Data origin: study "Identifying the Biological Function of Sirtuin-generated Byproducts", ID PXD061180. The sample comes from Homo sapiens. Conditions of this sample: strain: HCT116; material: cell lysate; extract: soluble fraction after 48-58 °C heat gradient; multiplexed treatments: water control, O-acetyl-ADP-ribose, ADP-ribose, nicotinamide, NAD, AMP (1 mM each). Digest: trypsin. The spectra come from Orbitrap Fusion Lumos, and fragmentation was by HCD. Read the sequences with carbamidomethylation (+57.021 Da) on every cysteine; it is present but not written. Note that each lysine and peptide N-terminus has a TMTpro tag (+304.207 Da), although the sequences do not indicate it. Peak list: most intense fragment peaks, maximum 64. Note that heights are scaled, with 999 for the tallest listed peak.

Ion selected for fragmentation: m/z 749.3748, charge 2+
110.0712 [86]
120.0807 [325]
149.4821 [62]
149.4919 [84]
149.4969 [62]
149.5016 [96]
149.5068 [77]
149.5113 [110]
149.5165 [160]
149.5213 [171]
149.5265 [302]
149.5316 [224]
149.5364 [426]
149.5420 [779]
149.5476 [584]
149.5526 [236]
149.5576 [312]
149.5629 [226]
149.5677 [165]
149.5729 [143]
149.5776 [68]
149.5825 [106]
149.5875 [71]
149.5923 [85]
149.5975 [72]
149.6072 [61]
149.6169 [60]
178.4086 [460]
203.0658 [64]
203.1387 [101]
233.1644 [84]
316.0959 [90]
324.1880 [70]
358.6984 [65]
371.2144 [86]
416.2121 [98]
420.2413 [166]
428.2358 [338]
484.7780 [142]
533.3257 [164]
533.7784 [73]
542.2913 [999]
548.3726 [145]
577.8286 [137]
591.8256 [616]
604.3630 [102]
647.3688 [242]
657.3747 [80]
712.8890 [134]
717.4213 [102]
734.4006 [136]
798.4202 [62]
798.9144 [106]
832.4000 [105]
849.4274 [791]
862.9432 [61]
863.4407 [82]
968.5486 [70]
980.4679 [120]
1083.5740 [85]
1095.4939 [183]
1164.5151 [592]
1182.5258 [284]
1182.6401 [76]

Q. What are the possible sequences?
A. DLNSDMDSILA (prob. 0.99)

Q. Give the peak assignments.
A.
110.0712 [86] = ?
120.0807 [325] = ?
149.4821 [62] = ?
149.4919 [84] = ?
149.4969 [62] = ?
149.5016 [96] = ?
149.5068 [77] = ?
149.5113 [110] = ?
149.5165 [160] = ?
149.5213 [171] = ?
149.5265 [302] = ?
149.5316 [224] = ?
149.5364 [426] = ?
149.5420 [779] = ?
149.5476 [584] = ?
149.5526 [236] = ?
149.5576 [312] = ?
149.5629 [226] = ?
149.5677 [165] = ?
149.5729 [143] = ?
149.5776 [68] = ?
149.5825 [106] = ?
149.5875 [71] = ?
149.5923 [85] = ?
149.5975 [72] = ?
149.6072 [61] = ?
149.6169 [60] = ?
178.4086 [460] = ?
203.0658 [64] = ?
203.1387 [101] = y_2
233.1644 [84] = ?
316.0959 [90] = ?
324.1880 [70] = ?
358.6984 [65] = ?
371.2144 [86] = ?
416.2121 [98] = ?
420.2413 [166] = b_1
428.2358 [338] = ?
484.7780 [142] = ?
533.3257 [164] = b_2
533.7784 [73] = ?
542.2913 [999] = ?
548.3726 [145] = ?
577.8286 [137] = ?
591.8256 [616] = ?
604.3630 [102] = ?
647.3688 [242] = b_3
657.3747 [80] = ?
712.8890 [134] = ?
717.4213 [102] = ?
734.4006 [136] = b_4
798.4202 [62] = ?
798.9144 [106] = ?
832.4000 [105] = b_5-NH3
849.4274 [791] = b_5
862.9432 [61] = ?
863.4407 [82] = ?
968.5486 [70] = ?
980.4679 [120] = b_6
1083.5740 [85] = ?
1095.4939 [183] = b_7
1164.5151 [592] = b_8-H2O
1182.5258 [284] = b_8
1182.6401 [76] = ?

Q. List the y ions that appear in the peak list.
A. y2.

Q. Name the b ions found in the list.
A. b1, b2, b3, b4, b5, b6, b7 and b8.